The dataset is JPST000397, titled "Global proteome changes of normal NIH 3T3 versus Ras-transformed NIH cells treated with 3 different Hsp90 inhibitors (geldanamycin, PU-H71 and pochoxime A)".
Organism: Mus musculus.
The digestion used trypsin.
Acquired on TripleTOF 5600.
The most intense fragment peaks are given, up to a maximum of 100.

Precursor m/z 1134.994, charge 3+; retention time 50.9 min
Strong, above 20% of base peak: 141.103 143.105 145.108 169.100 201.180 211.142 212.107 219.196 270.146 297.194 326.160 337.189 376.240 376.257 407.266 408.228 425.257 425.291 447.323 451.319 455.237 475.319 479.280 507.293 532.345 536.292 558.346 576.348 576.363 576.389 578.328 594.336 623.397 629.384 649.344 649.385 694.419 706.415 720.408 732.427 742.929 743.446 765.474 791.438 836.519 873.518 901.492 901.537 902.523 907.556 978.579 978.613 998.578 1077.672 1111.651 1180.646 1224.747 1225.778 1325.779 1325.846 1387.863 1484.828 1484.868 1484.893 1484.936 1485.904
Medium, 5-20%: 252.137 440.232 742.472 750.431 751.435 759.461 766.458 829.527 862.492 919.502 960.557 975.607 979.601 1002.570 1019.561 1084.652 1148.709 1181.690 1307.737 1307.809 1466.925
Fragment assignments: 252.137 [int(TPA-H2O)], 270.146 [int(TPA)], 337.189 [int(PPAA)], 376.257 [b1], 408.228 [int(PPAAA)], 447.323 [a2], 451.319 [y1], 475.319 [b2], 507.293 [int(PPAAAV)], 536.292 [int(PPMPL)], 558.346 [b3-H2O], 576.363 [b3], 623.397 [y3], 694.419 [y13++], 742.929 [y14++], 765.474 [y5], 836.519 [y6], 907.556 [y7], 978.579 [y8], 998.578 [b7], 1077.672 [y9], 1111.651 [b8], 1148.709 [y10], 1224.747 [b9], 1325.779 [b10], 1484.868 [y14]
Peptide: [iTRAQ8plex]-AVTPPMPLLTPATPGGLPPAAAVAAAAATAK[iTRAQ8plex]
Estimated confidence: 99%
Modifications: an iTRAQ 8-plex tag on the N-terminus and an iTRAQ 8-plex tag on K31
Theoretical neutral mass: 3401.9570 Da
Backbone bonds with an ion: 17 of 30
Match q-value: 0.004
Precursor neutral mass: 3401.960 Da
Order not shown by the fragments: P4-P7, P11-L17, P19-A21, T29-A30